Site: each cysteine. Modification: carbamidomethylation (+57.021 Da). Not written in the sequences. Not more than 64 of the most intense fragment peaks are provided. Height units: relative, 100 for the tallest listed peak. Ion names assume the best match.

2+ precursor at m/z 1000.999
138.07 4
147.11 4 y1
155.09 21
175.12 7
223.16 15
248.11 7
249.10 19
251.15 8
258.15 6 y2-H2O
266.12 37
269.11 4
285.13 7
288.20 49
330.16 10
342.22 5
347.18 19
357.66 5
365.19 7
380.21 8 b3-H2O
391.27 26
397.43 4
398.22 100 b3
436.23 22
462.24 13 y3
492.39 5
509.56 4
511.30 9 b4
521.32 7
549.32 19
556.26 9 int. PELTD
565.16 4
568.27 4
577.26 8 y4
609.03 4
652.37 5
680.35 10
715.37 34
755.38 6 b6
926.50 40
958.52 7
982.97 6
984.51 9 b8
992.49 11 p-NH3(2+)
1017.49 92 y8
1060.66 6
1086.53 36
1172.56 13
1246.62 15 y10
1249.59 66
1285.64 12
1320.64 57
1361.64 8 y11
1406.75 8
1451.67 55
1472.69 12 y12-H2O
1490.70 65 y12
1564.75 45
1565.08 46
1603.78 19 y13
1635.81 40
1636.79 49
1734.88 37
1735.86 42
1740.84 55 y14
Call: LFHIEDTKPELTDWEK
Conf.: 0.98
Modifications: none | Chemical formula: C92H137N21O29 | Calculated mass: 1999.9891 Da | Matched intensity: 32% | Bond coverage: 9 of 15 | Residues whose order the peaks leave open: L1-F2, T7-K8, P9-T12, W14-E15
Another precursor seems to contribute: HQVALMAYCPLAQGGDLR, charge 2, m/z 1000.50; its peaks: y1 175.12, b2 266.12, y2 288.20, b3 365.19, b4 436.23, b5 549.32, b6 680.35, y9 926.50, y10 1086.53, y11 1249.59, y12 1320.64, y13 1451.67, y14 1564.75

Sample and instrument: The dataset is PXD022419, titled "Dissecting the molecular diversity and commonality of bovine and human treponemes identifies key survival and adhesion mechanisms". Conditions of this sample: organism: Treponema phagedenis; material: cell pellet. The sample was digested using trypsin. MS/MS acquired on Q Exactive.